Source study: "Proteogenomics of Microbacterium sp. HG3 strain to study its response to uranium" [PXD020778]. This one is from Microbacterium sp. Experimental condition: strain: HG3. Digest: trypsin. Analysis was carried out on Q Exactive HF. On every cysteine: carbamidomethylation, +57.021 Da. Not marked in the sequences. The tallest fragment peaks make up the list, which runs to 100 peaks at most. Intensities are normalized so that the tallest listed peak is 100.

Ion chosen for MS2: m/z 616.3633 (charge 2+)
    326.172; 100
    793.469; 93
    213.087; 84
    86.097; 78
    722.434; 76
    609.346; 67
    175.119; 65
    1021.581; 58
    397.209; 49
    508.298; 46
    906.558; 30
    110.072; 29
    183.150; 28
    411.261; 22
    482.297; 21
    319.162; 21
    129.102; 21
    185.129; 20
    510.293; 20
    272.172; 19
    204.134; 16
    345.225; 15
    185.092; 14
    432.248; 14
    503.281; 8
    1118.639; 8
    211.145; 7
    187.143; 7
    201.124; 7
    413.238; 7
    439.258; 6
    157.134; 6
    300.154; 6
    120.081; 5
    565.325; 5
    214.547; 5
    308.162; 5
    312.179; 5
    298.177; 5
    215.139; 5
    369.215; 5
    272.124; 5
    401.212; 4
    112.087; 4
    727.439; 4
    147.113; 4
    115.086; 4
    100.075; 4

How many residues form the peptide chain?
11 amino acid residues.

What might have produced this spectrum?
LPDLAITPVHR (almost certain)

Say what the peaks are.
- 86.097: imm L/I
- 110.072: imm H
- 112.087: imm R-NH3
- 157.134: internal-LA-CO
- 175.119: y1
- 183.150: a2
- 185.092: internal-PD-CO
- 185.129: internal-LA
- 187.143: internal-IT-CO
- 211.145: b2
- 213.087: internal-PD
- 215.139: internal-IT
- 298.177: a3
- 300.154: internal-DLA
- 308.162: b3-H2O
- 312.179: y2
- 326.172: b3
- 397.209: internal-PDLA
- 411.261: a4
- 413.238: internal-DLAI
- 439.258: b4
- 482.297: a5
- 508.298: y4
- 510.293: b5
- 609.346: y5
- 722.434: y6
- 793.469: y7
- 906.558: y8
- 1021.581: y9
- 1118.639: y10